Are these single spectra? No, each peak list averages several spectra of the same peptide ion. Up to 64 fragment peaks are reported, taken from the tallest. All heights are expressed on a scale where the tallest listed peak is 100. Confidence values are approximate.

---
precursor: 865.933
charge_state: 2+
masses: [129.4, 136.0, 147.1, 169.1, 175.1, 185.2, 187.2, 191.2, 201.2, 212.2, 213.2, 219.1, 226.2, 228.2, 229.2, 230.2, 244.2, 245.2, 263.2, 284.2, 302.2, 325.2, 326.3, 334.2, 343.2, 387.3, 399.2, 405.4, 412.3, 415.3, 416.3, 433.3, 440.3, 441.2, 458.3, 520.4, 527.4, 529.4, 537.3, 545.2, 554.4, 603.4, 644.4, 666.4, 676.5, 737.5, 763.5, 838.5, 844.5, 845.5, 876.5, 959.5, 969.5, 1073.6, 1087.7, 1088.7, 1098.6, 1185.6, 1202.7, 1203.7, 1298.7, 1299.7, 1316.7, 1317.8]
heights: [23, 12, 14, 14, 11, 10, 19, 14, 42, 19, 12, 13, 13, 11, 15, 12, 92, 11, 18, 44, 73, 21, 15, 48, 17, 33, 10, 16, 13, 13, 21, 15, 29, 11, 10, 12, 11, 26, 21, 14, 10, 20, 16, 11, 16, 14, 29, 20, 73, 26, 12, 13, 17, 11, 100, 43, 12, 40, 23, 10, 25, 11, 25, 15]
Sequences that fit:
1. VSDINDPNLSFLGDPK, firm, 99%
Modified residues: none | Formula: C76H119N19O27 | Explained intensity: 49% | Order not fixed by the main ion series: V1-S2, P7-N8, F11-L12, G13-D14
Assignments: y1+ (147.1), b2-H2O+ (169.1), b2+ (187.2), y2-H2O+ (226.2), y2+ (244.2), b3-H2O+ (284.2), b3+ (302.2), a4+ (387.3), y4-NH3+ (399.2), b4+ (415.3), y4+ (416.3), b5+ or y5+ (529.4), b6+ (644.4), y6+ (676.5), y7+ (763.5), b8-NH3+ (838.5), y8+ (876.5), y10+ (1087.7), y10+ M+1 (1088.7), y11+ (1202.7), y11+ M+1 (1203.7), b12-NH3+ or y12-H2O+ (1298.7), y12+ (1316.7), y12+ M+1 (1317.8)

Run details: Source organism: Zea mays. The fragments were produced by HCD. Fragment tolerance: 0.5 m/z.